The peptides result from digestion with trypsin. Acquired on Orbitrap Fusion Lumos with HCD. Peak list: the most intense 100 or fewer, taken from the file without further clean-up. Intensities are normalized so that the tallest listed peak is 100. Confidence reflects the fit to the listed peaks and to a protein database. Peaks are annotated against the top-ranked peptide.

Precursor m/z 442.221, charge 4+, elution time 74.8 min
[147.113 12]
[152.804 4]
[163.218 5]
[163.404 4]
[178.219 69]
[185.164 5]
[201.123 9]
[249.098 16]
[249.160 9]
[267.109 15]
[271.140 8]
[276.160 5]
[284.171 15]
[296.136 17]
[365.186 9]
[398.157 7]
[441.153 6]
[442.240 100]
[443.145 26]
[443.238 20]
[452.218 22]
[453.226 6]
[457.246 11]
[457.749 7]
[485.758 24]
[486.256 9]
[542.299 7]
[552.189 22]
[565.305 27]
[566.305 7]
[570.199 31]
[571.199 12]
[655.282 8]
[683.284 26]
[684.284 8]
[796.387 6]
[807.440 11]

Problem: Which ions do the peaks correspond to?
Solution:
- 147.113: y1+
- 365.186: y3+
- 452.218: y4+
- 565.305: y5+
- 807.440: y6+
- 485.758: y7++
- 542.299: y8++
- 267.109: b2+
- 570.199: b5+
- 683.284: b6+
- 249.098: b2-H2O+
- 552.189: b5-H2O+
- 201.123: int(LS)
- 441.153: int(HMGD)
- 453.226: y4+ iso1
- 486.256: y7++ iso1
- 566.305: y5+ iso1
- 571.199: b5+ iso1
- 684.284: b6+ iso1

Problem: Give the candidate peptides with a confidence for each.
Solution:
#1 EHMGDILYK(gg)LSSMK (confident)

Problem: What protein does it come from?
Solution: V-type proton ATPase catalytic subunit A (ATP6V1A, P38606), residues 572 to 585.

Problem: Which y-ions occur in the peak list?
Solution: y1, y3, y4, y5, y6, y7 and y8.